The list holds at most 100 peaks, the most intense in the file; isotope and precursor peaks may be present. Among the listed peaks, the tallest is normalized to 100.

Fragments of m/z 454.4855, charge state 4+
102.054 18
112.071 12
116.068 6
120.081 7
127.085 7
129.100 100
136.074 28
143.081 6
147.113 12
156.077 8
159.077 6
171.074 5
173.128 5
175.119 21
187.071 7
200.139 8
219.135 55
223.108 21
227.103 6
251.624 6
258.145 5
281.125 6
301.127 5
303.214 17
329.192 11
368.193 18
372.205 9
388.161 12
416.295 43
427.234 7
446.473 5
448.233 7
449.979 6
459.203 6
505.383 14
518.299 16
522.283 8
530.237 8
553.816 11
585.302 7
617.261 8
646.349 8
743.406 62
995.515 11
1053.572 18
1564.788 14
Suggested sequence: SYHAASQQAKPDDLKR
Assignment confidence: 0.70
Lower-ranked matches: SYHAASQQAKPDDIKR 0.30
These differ only by I and L, which have the same mass.
Measured neutral mass: 1813.913 Da
Peak labels under the best match: 743.406 -> y6, 416.295 -> y3, 136.074 -> immonium Y, 175.119 -> y1, 223.108 -> a2, 1053.572 -> y9-NH3, 303.214 -> y2, 1564.788 -> y14, 388.161 -> b3, 372.205 -> y6++, 646.349 -> y5, 617.261 -> b6, 530.237 -> b5, 200.139 -> y3-NH3++, 522.283 -> y14+++, 449.979 -> precursor-H2O++++, 143.081 -> int AA, 159.077 -> int AS, 459.203 -> b4, 301.127 -> int YH

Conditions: Peptides were generated by digestion with trypsin.